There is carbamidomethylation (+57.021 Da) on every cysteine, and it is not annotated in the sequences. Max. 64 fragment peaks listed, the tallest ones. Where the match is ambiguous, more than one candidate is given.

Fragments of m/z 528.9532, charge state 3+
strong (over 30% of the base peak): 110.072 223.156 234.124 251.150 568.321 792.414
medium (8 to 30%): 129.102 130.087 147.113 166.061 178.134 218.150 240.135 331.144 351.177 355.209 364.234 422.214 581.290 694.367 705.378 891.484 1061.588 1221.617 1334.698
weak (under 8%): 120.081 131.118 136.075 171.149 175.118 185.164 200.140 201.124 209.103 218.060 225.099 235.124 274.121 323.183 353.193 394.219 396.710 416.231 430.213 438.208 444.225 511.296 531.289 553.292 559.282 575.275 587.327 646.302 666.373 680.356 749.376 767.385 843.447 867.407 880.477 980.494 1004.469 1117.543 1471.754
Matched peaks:
| m/z | ion |
|---|---|
| 147.11 | y1 +K |
| 218.15 | y2 +A |
| 355.21 | y3 +H |
| 511.30 | y5 +GV |
| 568.32 | y6 +G |
| 705.38 | y7 +H |
| 353.19 | y7^2+ |
| 792.41 | y8 +S |
| 396.71 | y8^2+ |
| 891.48 | y9 +V |
| 1061.59 | y11 +GL |
| 531.29 | y11^2+ |
| 1221.62 | y12 +C |
| 1334.70 | y13 +L |
| 1471.75 | y14 +H |
| 251.15 | b2 +LH |
| 364.23 | b3 +L |
| 581.29 | b5 +CG |
| 694.37 | b6 +L |
| 880.48 | b8 +VS |
| 129.10 | y1-H2O |
| 130.09 | y1-NH3 |
| 200.14 | y2-H2O |
| 201.12 | y2-NH3 |
| 223.16 | a2 |
| 553.29 | a5 |
| 666.37 | a6 |
| 209.10 | internal HA |
| 218.06 | internal CG |
| 225.10 | internal SH |
| 274.12 | internal LC |
| 331.14 | internal LCG |
| 351.18 | internal HGGV |
| 430.21 | internal CGLV |
| 444.23 | internal LCGL |
| 110.07 | imm(H) |
Top hit: LHLCGLVSHGGVHAK (confidence 99%)
Mods: only the fixed ones; Formula: C69H113N23O18S; Precursor error: +1.5 ppm; Intensity explained: 77%; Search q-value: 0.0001; Species: Verticillium dahliae; Observed mass: 1583.838 Da

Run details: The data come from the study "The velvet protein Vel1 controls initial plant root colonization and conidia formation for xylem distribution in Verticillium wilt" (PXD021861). Sample origin: Verticillium dahliae JR2. Recorded for this sample: strain: JR2; material: mycelium; medium: potato dextrose medium; time: 72 h growth; extract: GFP-Trap affinity pull-down. Protease for the digest: trypsin. MS/MS acquired on Q Exactive HF. These are deconvoluted peaks, so an ion of higher charge, the precursor included, can appear at its 1+ m/z.